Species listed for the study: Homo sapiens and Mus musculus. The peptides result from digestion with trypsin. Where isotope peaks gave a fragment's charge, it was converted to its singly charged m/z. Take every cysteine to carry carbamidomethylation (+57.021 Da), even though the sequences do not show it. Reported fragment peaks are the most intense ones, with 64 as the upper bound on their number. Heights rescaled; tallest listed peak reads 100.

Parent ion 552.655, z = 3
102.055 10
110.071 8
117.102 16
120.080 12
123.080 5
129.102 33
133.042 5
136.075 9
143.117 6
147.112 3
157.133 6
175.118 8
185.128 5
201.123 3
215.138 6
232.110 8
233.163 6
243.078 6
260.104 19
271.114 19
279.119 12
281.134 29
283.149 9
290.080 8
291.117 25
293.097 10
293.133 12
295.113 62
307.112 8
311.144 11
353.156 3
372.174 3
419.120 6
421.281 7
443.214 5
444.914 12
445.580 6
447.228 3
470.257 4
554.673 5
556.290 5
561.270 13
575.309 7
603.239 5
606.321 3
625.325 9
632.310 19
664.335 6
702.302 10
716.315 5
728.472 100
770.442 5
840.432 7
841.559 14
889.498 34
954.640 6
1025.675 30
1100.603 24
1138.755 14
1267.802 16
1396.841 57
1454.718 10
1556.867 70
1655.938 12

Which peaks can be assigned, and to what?
728.472: y6 | 1556.867: y13 | 1396.841: y12 | 1025.675: y9 | 260.104: b2 | 1267.802: y11 | 841.559: y7 | 1138.755: y10 | 1655.938: p | 702.302: b6 | 102.055: imm(E) | 175.118: y1 | 232.110: a2 | 421.281: y7 2+ | 419.120: internal CEE | 954.640: y8 | 443.214: internal EEIA | 133.042: imm(C(cam)) | 372.174: internal EEI

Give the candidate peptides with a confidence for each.
VCEEIAIIPSKKLR (almost certain)

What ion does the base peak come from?
Ion y6 is the peak at m/z 728.472: the last 6 residues (PSKKLR), charge 1+.

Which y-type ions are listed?
y1, y6, y7, y8, y9, y10, y11, y12 and y13.

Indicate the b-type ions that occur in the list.
b2 and b6.